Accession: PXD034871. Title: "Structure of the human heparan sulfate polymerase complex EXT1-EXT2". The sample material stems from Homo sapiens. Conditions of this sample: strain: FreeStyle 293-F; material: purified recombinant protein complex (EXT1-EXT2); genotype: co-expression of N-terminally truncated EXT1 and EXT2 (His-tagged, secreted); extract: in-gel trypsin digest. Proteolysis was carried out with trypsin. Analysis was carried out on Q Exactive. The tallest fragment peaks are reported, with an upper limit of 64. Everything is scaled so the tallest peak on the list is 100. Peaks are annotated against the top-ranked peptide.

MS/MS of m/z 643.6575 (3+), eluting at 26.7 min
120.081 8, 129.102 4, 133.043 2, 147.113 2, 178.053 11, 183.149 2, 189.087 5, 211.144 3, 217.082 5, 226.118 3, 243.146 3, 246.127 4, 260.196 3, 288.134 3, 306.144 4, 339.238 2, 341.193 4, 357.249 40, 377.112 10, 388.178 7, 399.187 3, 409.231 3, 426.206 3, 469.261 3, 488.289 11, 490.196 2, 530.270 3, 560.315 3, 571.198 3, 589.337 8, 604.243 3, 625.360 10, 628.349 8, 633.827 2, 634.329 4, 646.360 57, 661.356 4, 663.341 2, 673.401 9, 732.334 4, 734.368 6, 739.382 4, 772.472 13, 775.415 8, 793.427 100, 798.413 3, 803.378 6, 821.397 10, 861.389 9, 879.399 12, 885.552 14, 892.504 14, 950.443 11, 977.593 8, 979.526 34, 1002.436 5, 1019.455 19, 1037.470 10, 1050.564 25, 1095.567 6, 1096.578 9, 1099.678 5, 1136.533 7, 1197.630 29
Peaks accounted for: 147.113 y1 +K, 260.196 y2 +L, 357.249 y3 +P, 488.289 y4 +M, 589.337 y5 +T, 646.360 y6 +G, 793.427 y7 +F, 979.526 y9 +SV, 1050.564 y10 +A, 1197.630 y11 +F, 217.082 b2 +SE, 377.112 b3 +C(cam), 490.196 b4 +I, 604.243 b5 +N, 732.334 b6 +K, 879.399 b7 +F, 950.443 b8 +A, 1037.470 b9 +S, 1136.533 b10 +V, 129.102 y1-H2O, 339.238 y3-H2O, 628.349 y6-H2O, 775.415 y7-H2O, 861.389 b7-H2O, 1019.455 b9-H2O, 189.087 a2, 183.149 int. PL-CO, 211.144 int. PL, 243.146 int. NK, 288.134 int. FAS-H2O, 306.144 int. FAS, 120.081 imm. F, 133.043 imm. C(cam)
Proposed sequence: SEC(cam)INKFASVFGTMPLK (0.99)
PTMs: carbamidomethylation on C3
Mass error: -1.5 ppm
Explained intensity: 71%
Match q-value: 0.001
Protein match: Exostosin-2 (EXT2, Q93063)
Position in protein: 674-690
Neutral mass: 1927.951 Da